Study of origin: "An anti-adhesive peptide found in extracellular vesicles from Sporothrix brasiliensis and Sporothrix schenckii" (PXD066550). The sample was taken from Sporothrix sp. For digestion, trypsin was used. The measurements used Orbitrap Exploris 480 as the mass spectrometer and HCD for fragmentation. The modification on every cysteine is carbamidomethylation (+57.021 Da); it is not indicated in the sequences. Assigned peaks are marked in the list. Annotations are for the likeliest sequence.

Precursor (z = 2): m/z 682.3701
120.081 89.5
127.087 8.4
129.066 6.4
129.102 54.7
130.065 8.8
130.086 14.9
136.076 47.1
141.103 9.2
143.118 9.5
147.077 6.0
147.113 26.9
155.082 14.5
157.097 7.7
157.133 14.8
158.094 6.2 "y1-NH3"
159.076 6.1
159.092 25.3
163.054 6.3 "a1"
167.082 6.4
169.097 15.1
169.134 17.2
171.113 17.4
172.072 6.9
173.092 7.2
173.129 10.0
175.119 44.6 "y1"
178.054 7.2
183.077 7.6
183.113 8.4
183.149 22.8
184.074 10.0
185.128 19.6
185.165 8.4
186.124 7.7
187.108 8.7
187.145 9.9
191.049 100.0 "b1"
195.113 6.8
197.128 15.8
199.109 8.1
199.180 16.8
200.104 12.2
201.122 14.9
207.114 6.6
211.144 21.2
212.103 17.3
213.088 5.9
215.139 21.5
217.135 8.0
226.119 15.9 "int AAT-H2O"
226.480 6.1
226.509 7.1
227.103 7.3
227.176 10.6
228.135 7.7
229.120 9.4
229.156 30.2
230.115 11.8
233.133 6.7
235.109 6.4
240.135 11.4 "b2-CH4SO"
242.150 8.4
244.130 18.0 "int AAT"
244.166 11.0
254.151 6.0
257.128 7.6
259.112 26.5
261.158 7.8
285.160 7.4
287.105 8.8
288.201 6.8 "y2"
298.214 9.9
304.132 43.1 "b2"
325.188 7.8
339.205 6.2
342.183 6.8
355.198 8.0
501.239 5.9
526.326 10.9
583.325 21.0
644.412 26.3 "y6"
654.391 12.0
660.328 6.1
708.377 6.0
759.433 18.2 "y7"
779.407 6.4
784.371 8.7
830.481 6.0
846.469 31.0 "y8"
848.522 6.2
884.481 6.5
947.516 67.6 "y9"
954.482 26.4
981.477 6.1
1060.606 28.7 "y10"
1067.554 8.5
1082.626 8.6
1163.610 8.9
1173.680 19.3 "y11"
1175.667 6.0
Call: [+43.0058]-M[+15.9949]ILTSDAATILR
Confidence: fairly confident
PTMs: carbamylation on the N-terminus and oxidation on M1 | Molecular formula: C57H102N16O20S | Calculated mass: 1362.7177 Da | Precursor mass error: +5.8 ppm | Bonds covered: 8 of 11 | Precursor neutral mass: 1362.726 Da | Order taken from the database: A7-I10